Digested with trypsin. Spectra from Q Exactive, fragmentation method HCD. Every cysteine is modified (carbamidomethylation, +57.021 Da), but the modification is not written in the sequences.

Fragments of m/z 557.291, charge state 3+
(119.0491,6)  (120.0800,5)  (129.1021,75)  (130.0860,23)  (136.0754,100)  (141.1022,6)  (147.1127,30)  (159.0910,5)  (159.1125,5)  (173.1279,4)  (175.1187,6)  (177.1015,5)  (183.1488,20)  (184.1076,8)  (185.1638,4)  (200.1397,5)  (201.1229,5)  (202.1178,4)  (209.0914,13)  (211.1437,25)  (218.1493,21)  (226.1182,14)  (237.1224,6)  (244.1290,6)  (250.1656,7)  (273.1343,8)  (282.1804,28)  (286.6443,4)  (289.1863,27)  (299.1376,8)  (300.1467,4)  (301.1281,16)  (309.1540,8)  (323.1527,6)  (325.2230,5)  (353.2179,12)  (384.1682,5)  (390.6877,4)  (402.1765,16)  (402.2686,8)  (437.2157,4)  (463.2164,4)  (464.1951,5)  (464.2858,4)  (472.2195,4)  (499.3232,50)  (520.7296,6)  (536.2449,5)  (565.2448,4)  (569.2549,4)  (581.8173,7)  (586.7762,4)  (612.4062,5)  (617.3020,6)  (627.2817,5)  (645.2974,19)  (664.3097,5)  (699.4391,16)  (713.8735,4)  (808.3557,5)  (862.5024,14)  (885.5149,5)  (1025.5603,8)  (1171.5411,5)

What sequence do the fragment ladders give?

The neutral mass calculated from the precursor m/z 557.291 and charge 3+ is 1668.851 Da.

y series, C-terminal residue first, counted from water plus a proton (19.018):
y1 147.1127: +128.0949 = K
y2 218.1493: +71.0366 = A
y3 289.1863: +71.0370 = A
y4 402.2686: +113.0823 = L/I
y5 499.3232: +97.0546 = P
y6 612.4062: +113.0830 = L/I
y7 699.4391: +87.0329 = S
y8 862.5024: +163.0633 = Y
y9 1025.5603: +163.0579 = Y
Remaining mass between the last y ion and MH+: 644.30 = a gap of unknown composition

Here is the b series, read from the N-terminus and starting from a proton (1.007):
b2 244.1290: +243.1217 = a gap that fits D + K, or R + S (order open)
b? 645.2974: +401.1684 = a gap of unknown composition
b? 808.3557: +163.0583 = Y
b? 1171.5411: +363.1854 = a gap of unknown composition

Partial sequence: [gap 243.1217][gap 401.1684]YYSLPLAAK. I and L are not distinguished.

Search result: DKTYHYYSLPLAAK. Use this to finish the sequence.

Gap 243.1217 -> DK (243.122)
Gap 401.1684 -> TYH (401.170)
Total: 1668.851 Da calculated, 1668.851 Da from the precursor.

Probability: 0.99
Ion assignments:
y1: 147.1127
y2: 218.1493
y3: 289.1863
y4: 402.2686
y5: 499.3232
y5++: 250.1656
y6: 612.4062
y7: 699.4391
y8: 862.5024
y9: 1025.5603
y10++: 581.8173
y12++: 713.8735
b2: 244.1290
b5: 645.2974
b5++: 323.1527
b6: 808.3557
b9: 1171.5411
y1-H2O: 129.1021
y1-NH3: 130.0860
y2-H2O: 200.1397
y2-NH3: 201.1229
b2-H2O: 226.1182
b5-H2O: 627.2817
b8-H2O++: 520.7296
a5: 617.3020
internal LP-CO: 183.1488
internal LP: 211.1437
internal YH-CO: 273.1343
internal PLA: 282.1804
internal YH: 301.1281
internal PLAA: 353.2179
internal TYH-H2O: 384.1682
internal TYH: 402.1765
internal YHY: 464.1951
Imm-Y: 136.0754